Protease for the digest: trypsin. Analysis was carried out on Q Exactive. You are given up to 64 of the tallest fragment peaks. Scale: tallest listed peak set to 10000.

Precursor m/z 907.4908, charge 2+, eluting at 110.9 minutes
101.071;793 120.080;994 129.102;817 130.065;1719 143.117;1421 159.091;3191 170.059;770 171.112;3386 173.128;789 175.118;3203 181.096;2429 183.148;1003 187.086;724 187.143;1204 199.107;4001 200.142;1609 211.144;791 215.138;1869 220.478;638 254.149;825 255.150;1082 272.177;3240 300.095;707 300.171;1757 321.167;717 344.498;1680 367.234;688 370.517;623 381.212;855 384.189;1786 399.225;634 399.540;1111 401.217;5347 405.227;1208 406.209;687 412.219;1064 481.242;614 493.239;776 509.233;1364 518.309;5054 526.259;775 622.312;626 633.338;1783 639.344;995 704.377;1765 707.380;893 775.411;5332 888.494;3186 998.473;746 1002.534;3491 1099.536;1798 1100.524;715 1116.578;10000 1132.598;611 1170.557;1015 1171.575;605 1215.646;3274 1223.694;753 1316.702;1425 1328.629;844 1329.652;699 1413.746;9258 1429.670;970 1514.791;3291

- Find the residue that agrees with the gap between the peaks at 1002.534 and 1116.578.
  The residue mass of asparagine (N) is 114.043, which matches the gap of 114.044.

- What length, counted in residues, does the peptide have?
  16 residues in total.

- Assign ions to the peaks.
  175.118 y1
405.227 y3
518.309 y4
633.338 y5
704.377 y6
775.411 y7
888.494 y8
1002.534 y9
1116.578 y10
1215.646 y11
1316.702 y12
1413.746 y13
707.380 y13²⁺
1514.791 y14
300.171 b2
401.217 b3
272.177 a2
171.112 int. TP-CO
181.096 int. TP-H2O
187.143 int. LT-CO
199.107 int. TP
215.138 int. LT
399.225 int. TPTV
412.219 int. PTVN
526.259 int. PTVNN
639.344 int. PTVNNI
159.091 imm(W)

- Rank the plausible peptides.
  WLTPTVNNIAADLMVR, fairly high, 90%

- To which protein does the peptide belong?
  Glycerol-3-phosphate acyltransferase (plsB, P58130, Escherichia coli), residues 500 to 515.

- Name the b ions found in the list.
  b2 and b3.